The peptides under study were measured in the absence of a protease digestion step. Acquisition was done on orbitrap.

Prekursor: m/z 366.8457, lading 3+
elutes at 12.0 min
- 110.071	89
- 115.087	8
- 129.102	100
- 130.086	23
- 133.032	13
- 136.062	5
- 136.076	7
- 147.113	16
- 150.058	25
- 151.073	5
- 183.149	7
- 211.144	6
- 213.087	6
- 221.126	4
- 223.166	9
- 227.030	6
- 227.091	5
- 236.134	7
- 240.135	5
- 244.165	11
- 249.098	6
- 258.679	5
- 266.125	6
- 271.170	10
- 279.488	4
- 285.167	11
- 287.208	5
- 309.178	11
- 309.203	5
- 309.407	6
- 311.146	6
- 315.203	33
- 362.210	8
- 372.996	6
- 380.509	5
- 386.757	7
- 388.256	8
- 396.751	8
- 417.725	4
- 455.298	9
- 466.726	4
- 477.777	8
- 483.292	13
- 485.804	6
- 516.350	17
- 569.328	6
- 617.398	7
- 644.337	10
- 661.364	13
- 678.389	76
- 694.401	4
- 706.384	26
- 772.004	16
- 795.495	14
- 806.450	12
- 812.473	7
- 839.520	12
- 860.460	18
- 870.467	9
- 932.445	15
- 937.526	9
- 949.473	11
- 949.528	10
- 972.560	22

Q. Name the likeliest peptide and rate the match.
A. RQRQHQDM
P(correct): 99%

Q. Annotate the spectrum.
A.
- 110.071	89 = Imm-H
- 115.087	8 = unassigned
- 129.102	100 = unassigned
- 130.086	23 = unassigned
- 133.032	13 = unassigned
- 136.062	5 = unassigned
- 136.076	7 = unassigned
- 147.113	16 = unassigned
- 150.058	25 = y1
- 151.073	5 = unassigned
- 183.149	7 = unassigned
- 211.144	6 = unassigned
- 213.087	6 = unassigned
- 221.126	4 = unassigned
- 223.166	9 = unassigned
- 227.030	6 = unassigned
- 227.091	5 = unassigned
- 236.134	7 = unassigned
- 240.135	5 = unassigned
- 244.165	11 = unassigned
- 249.098	6 = unassigned
- 258.679	5 = unassigned
- 266.125	6 = unassigned
- 271.170	10 = unassigned
- 279.488	4 = unassigned
- 285.167	11 = b2
- 287.208	5 = unassigned
- 309.178	11 = unassigned
- 309.203	5 = unassigned
- 309.407	6 = unassigned
- 311.146	6 = unassigned
- 315.203	33 = unassigned
- 362.210	8 = unassigned
- 372.996	6 = unassigned
- 380.509	5 = unassigned
- 386.757	7 = unassigned
- 388.256	8 = unassigned
- 396.751	8 = unassigned
- 417.725	4 = b6^2+
- 455.298	9 = unassigned
- 466.726	4 = b7-17^2+
- 477.777	8 = unassigned
- 483.292	13 = unassigned
- 485.804	6 = unassigned
- 516.350	17 = unassigned
- 569.328	6 = b4
- 617.398	7 = unassigned
- 644.337	10 = unassigned
- 661.364	13 = unassigned
- 678.389	76 = a5
- 694.401	4 = unassigned
- 706.384	26 = b5
- 772.004	16 = unassigned
- 795.495	14 = unassigned
- 806.450	12 = unassigned
- 812.473	7 = unassigned
- 839.520	12 = unassigned
- 860.460	18 = unassigned
- 870.467	9 = unassigned
- 932.445	15 = b7-17
- 937.526	9 = unassigned
- 949.473	11 = b7
- 949.528	10 = unassigned
- 972.560	22 = unassigned

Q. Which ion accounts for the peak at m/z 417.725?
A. m/z 417.725 represents b6^2+, namely the first 6 residues (RQRQHQ), charge 2+.

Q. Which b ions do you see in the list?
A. b2, b4, b5, b6 and b7.

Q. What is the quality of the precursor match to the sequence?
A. Expected m/z 366.8456; deviation +0.4 ppm.

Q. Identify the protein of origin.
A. Protein sel-1 homolog 1 (SEL1L, Q9UBV2), residues 762 to 769.